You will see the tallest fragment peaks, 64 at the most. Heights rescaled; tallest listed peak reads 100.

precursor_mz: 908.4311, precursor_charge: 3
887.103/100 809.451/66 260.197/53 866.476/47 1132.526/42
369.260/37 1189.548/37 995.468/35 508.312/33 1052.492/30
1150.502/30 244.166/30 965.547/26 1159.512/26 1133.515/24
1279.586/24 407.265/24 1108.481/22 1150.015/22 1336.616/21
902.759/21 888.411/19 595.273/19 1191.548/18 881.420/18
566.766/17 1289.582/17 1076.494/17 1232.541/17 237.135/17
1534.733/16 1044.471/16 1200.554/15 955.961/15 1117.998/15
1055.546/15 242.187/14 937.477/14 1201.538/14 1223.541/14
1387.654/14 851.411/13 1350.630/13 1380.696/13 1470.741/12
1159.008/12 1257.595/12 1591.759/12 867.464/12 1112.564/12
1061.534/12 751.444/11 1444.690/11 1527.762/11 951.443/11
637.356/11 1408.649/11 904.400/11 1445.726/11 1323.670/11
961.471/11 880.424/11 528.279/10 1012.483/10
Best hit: LVRPE(cam)VDVM(ox)C(cam)TAFHDNEETFLK, more likely than not
Explained peaks: 260.197 y2, 407.265 y3, 508.312 y4, 637.356 y5, 995.468 y8, 1132.526 y9, 566.766 y9^2, 1279.586 y10, 1350.630 y11, 369.260 b3, 751.444 b6, 866.476 b7, 965.547 b8, 1112.564 b9, 1444.690 b12, 1591.759 b13, 1108.481 b18^2, 1159.008 b19^2, 1232.541 b20^2, 242.187 y2-H2O, 1380.696 b12-CH4SO, 1527.762 b13-CH4SO, 1150.015 b19-H2O^2, 1150.502 b19-NH3^2, 1223.541 b20-H2O^2, 887.103 p-CH4SO^3, 902.759 p-NH3^3, 1159.512 b19^2+i

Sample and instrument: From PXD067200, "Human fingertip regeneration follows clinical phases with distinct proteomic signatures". The origin of the sample is Homo sapiens. Experimental condition: material: wound fluid; clinical group: fingertip amputation wound; treatment: silicone finger cap. Digestion was done with trypsin. Spectra from Q Exactive HF.